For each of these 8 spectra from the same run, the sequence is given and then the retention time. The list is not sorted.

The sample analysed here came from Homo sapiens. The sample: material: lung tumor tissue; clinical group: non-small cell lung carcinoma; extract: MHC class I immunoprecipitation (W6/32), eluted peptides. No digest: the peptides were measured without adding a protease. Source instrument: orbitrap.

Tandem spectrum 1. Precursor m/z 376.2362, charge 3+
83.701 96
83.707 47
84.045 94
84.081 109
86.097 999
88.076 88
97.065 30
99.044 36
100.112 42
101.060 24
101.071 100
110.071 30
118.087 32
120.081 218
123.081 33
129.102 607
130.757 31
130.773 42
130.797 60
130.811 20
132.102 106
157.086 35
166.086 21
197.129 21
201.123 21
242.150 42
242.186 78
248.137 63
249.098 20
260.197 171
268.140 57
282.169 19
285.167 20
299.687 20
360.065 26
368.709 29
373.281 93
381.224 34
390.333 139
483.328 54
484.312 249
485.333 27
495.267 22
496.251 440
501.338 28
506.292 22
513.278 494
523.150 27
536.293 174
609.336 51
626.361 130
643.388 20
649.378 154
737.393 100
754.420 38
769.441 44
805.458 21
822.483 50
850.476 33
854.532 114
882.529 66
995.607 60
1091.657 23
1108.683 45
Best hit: QRLDLQIKL [near certain, 99%]
Fragment ions: 86.097 (imm L/I); 513.278 (b4); 496.251 (b4-NH3); 484.312 (y4-NH3); 260.197 (y2); 626.361 (b5); 84.081 (imm K-NH3); 132.102 (y1); 101.071 (a1); 737.393 (b6-NH3); 84.045 (imm Q-NH3); 373.281 (y3); 242.186 (y2-H2O); 248.137 (b4-H2O 2+); 995.607 (b8); 268.140 (b2-NH3); 483.328 (y4-H2O); 609.336 (b5-NH3); 242.150 (LQ internal); 754.420 (b6); 381.224 (b3-NH3); 850.476 (b7-NH3); 368.709 (b6-H2O 2+); 501.338 (y4); 495.267 (b4-H2O); 285.167 (b2)
tR = 71.8 min

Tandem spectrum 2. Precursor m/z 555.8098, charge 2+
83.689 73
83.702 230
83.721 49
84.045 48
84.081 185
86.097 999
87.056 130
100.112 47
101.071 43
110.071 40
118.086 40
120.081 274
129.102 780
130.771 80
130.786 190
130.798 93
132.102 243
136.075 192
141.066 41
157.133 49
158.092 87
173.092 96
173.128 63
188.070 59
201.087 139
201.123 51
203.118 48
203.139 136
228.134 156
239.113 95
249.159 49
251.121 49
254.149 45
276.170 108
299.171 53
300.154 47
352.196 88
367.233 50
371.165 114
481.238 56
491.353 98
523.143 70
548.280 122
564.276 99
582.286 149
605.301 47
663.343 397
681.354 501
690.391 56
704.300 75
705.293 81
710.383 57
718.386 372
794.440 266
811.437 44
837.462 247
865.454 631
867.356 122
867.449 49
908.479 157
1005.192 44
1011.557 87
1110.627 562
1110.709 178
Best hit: THIETVINAL [near certain, 99%]
Fragment ions: 86.097 (imm L/I); 681.354 (b6); 663.343 (b6-H2O); 794.440 (b7); 132.102 (y1); 908.479 (b8); 582.286 (b5); 203.139 (y2); 87.056 (imm N); 564.276 (b5-H2O); 239.113 (b2); 352.196 (b3); 481.238 (b4); 299.171 (y3-H2O); 84.045 (imm E-H2O); 300.154 (y3-NH3); 110.071 (imm H)
tR = 70.9 min

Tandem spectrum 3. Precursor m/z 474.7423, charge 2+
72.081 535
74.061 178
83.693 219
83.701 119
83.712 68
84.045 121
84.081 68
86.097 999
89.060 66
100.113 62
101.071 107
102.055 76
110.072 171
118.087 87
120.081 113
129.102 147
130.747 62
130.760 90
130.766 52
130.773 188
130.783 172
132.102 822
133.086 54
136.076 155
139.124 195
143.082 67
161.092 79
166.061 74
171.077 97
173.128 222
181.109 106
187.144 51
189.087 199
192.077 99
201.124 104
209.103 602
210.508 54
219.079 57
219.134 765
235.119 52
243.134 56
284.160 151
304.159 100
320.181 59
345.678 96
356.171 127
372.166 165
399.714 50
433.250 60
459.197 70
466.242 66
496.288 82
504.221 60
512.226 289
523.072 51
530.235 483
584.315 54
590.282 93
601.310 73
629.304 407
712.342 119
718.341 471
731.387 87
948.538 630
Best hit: AHYSAVTSL [near certain, 99%]
Fragment ions: 86.097 (imm L/I); 132.102 (y1); 219.134 (y2); 209.103 (b2); 72.081 (imm V); 530.235 (b5); 629.304 (b6); 512.226 (b5-H2O); 189.087 (TS internal); 74.061 (imm T); 110.072 (imm H); 372.166 (b3); 136.076 (imm Y); 712.342 (b7-H2O); 181.109 (a2); 201.124 (y2-H2O); 171.077 (TS-H2O internal); 161.092 (TS-CO internal); 601.310 (a6); 459.197 (b4); 320.181 (y3)
Apparently also in the isolation window: AHFPHQVL, charge 2, m/z 474.76; its peaks: 356.171 (b3); 496.288 (y4); 590.282 (b5); 718.341 (b6)
tR = 49.8 min

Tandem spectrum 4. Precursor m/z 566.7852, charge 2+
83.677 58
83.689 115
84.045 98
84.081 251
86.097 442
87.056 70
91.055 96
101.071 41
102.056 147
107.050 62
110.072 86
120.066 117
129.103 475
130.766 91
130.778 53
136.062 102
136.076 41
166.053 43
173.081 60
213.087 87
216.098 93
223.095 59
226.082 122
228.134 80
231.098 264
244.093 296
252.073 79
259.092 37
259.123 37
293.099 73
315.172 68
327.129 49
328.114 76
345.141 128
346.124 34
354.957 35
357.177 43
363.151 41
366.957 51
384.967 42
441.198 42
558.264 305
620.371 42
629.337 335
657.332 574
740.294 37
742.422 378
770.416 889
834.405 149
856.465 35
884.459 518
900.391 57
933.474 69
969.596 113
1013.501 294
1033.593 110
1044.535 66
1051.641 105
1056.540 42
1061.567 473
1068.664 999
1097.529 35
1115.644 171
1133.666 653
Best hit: TRDGQVINET [near certain, 99%]
Fragment ions: 770.416 (b7); 657.332 (b6); 884.459 (b8); 86.097 (imm L/I); 742.422 (a7); 629.337 (a6); 558.264 (b5); 1013.501 (b9); 231.098 (y2-H2O); 102.056 (y1-H2O); 345.141 (y3-H2O); 120.066 (y1); 84.045 (imm E-H2O); 87.056 (imm N); 357.177 (INE internal); 101.071 (imm Q); 363.151 (y3); 856.465 (a8); 346.124 (y3-NH3)
tR = 29.4 min

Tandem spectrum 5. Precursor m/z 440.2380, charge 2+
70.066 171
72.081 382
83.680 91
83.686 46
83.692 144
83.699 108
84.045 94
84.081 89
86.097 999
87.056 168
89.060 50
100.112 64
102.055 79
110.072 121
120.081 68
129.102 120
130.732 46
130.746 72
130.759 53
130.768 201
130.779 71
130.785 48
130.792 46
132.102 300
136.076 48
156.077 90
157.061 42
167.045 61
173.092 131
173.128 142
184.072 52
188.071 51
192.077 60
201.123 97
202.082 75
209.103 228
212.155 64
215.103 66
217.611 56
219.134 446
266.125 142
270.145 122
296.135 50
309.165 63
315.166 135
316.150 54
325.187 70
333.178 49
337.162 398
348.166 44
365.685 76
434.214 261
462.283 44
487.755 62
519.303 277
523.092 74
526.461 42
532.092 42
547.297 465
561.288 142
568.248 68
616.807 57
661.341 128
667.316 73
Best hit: AHGAPINSL [near certain, 99%]
Fragment ions: 86.097 (imm L/I); 547.297 (b6); 219.134 (y2); 337.162 (b4); 132.102 (y1); 519.303 (a6); 434.214 (b5); 209.103 (b2); 70.066 (imm P); 87.056 (imm N); 266.125 (b3); 315.166 (y3-H2O); 661.341 (b7); 110.072 (imm H); 201.123 (y2-H2O); 365.685 (b8-H2O 2+); 202.082 (NS internal); 325.187 (PIN internal); 309.165 (a4); 217.611 (b5 2+); 316.150 (y3-NH3); 184.072 (NS-H2O internal); 333.178 (y3)
tR = 46.8 min

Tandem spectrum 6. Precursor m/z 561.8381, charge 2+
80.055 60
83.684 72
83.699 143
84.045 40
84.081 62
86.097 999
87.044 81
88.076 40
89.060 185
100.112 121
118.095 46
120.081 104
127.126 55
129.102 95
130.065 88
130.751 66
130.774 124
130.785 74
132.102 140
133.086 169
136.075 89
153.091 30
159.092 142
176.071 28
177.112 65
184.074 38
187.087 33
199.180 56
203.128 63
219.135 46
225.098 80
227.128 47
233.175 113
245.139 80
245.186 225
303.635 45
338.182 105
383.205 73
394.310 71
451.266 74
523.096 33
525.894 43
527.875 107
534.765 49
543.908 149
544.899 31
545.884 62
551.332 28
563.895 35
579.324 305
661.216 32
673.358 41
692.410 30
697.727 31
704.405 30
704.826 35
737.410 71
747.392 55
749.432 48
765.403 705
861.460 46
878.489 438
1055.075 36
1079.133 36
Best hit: SHLLQWLLL [near certain, 99%]
Fragment ions: 86.097 (imm L/I); 765.403 (b6); 878.489 (b7); 579.324 (b5); 245.186 (y2); 159.092 (imm W); 132.102 (y1); 338.182 (b3); 225.098 (b2); 451.266 (b4); 383.205 (b6 2+); 737.410 (a6); 747.392 (b6-H2O); 861.460 (b7-NH3); 84.045 (imm Q-NH3); 551.332 (a5)
tR = 106.5 min

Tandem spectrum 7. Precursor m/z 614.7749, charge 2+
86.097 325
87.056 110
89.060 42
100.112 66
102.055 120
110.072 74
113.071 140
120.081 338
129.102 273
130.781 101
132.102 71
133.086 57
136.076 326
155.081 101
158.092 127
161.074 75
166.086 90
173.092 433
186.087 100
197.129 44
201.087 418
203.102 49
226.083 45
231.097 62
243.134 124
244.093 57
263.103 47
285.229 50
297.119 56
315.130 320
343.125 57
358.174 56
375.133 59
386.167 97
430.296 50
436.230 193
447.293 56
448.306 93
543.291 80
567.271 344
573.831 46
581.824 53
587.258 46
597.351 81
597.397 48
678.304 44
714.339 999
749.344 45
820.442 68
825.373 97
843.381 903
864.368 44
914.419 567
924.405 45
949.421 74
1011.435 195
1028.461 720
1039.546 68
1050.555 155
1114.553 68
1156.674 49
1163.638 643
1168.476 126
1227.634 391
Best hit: AENAEFMRNF [near certain, 99%]
Fragment ions: 714.339 (y5); 843.381 (y6); 1028.461 (y8); 914.419 (y7); 173.092 (a2); 201.087 (b2); 567.271 (y4); 120.081 (imm F); 315.130 (b3); 1011.435 (y8-NH3); 436.230 (y3); 158.092 (NA-CO internal); 102.055 (imm E); 87.056 (imm N); 186.087 (NA internal); 825.373 (y6-H2O); 386.167 (b4); 166.086 (y1); 949.421 (b8); 244.093 (EN internal); 297.119 (b3-H2O); 358.174 (a4); 263.103 (y2-NH3); 226.083 (EN-H2O internal)
tR = 65.4 min

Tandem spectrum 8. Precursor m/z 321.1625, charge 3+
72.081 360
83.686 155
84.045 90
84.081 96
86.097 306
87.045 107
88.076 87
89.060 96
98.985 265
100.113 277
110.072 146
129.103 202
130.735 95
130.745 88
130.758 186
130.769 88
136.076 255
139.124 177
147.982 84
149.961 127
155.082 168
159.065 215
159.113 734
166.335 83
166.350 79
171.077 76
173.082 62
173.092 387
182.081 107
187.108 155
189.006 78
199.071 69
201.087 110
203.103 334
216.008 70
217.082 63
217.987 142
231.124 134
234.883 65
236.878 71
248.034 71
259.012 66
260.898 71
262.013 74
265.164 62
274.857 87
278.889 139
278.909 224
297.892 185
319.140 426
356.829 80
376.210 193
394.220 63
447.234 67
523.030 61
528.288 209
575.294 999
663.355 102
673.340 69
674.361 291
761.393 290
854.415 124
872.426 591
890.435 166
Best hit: AESVGAKHY [near certain, 99%]
Fragment ions: 575.294 (y5); 872.426 (y8-H2O); 319.140 (y2); 173.092 (a2); 72.081 (imm V); 674.361 (y6); 761.393 (y7); 136.076 (imm Y); 890.435 (y8); 110.072 (imm H); 201.087 (b2); 182.081 (y1); 84.081 (imm K-NH3); 84.045 (imm E-H2O); 447.234 (y3); 394.220 (GAKH internal)
tR = 21.4 min